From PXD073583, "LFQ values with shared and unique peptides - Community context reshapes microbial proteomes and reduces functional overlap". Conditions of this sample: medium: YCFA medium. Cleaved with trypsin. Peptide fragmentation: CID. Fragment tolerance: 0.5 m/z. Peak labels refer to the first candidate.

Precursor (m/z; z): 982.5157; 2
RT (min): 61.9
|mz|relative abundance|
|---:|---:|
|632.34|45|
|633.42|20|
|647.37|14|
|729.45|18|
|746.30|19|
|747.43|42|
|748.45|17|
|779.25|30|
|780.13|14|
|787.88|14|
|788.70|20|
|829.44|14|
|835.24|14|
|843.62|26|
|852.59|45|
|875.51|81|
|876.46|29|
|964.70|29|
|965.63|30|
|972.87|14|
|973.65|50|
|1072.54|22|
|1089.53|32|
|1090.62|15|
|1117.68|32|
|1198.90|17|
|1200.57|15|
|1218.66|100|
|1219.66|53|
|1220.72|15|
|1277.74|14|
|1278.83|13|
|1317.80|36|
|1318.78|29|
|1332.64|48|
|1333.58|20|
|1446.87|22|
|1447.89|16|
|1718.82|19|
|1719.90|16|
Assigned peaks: y6 632.34; y7 747.43; y8 875.51; y10 1117.68; y11 1218.66; y12 1317.80; y13 1446.87; y14²⁺ 787.88; y15²⁺ 852.59; b5 647.37; b6 746.30; b9 1089.53; b11 1332.64; b15 1718.82; y15-H2O²⁺ 843.62; b7-H2O 829.44; b9-NH3 1072.54; y7-H2O or b6-NH3 729.45; b10-NH3 or y11-H2O 1200.57; prec-H2O²⁺ 973.65; y6 iso1 633.42; y7 iso1 748.45; y8 iso1 876.46; b9 iso1 1090.62; y11 iso1 1219.66; y12 iso1 1318.78; b11 iso1 1333.58; y13 iso1 1447.89; b15 iso1 1719.90
Likeliest peptide: LFEQEVTEIKDGTVEVK
Conf.: 0.99
Formula: C87H142N20O31 | Theoretical neutral mass: 1963.0150 Da | Mass error: +0.9 ppm | Explained intensity: 81% | Protein's organism: Butyrivibrio fibrisolvens | Precursor neutral mass: 1963.017 Da | Order not fixed by the main ion series: L1-F2, E8-I9, G12-E15, V16-K17